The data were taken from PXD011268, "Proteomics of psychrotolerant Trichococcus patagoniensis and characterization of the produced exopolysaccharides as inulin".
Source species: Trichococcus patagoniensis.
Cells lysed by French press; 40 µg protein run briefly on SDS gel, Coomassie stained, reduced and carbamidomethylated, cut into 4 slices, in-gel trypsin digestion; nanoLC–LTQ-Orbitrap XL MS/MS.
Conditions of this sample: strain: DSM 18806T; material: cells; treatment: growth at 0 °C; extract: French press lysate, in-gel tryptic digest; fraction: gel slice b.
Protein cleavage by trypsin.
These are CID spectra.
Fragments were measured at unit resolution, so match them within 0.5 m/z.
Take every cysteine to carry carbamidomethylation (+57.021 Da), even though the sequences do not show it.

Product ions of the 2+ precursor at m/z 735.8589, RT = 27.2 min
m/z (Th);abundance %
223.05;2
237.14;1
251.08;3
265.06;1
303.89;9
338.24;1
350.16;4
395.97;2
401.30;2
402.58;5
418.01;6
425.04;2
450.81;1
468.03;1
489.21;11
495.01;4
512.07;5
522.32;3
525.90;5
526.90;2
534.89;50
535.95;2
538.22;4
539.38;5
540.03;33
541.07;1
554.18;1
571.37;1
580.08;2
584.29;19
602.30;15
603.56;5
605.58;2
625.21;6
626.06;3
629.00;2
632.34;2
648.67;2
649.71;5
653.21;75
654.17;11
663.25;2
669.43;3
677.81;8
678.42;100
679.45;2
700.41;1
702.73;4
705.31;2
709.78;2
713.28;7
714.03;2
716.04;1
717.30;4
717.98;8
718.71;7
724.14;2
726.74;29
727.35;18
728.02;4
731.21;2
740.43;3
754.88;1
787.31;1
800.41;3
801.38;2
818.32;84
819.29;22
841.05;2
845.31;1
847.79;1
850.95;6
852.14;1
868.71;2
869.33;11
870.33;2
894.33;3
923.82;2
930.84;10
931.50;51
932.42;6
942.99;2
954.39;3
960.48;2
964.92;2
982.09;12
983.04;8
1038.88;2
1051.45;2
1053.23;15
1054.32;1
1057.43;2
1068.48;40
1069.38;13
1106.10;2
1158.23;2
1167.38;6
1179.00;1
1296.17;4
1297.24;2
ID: DGMVHISELANER
Match confidence: secure
Theoretical neutral mass: 1469.6933 Da
Mass error: +6.8 ppm
Matched intensity: 75%
Bond coverage: 9 of 12
From protein: Polyribonucleotide nucleotidyltransferase (pnp, A0A2T5IRH4)
Residues: 650-662
Neutral mass: 1469.703 Da
Order not fixed by the main ion series: M3-V4, N11-R13
Identified fragments: y12^2+ = 678.42 | y7 = 818.32 | b6 = 653.21 | y8 = 931.50 | y9^2+ = 534.89 | y9 = 1068.48 | b5 = 540.03 | p-H2O^2+ = 726.74 | y7 13C = 819.29 | y5 = 602.30 | b10 = 1053.23 | y9 13C = 1069.38 | b9 = 982.09 | b8 = 869.33 | y4 = 489.21 | b6 13C = 654.17 | b3 or y2 = 303.89 | b9 13C = 983.04 | y6-H2O = 713.28 | y3 = 418.01 | y8 13C = 932.42 | a6 = 625.21 | y11^2+ = 649.71 | a5 = 512.07 | b7 = 740.43 | b5-H2O = 522.32 | a9 = 954.39 | y7-H2O = 800.41 | b8 13C = 870.33 | b5 13C = 541.07 | b10 13C = 1054.32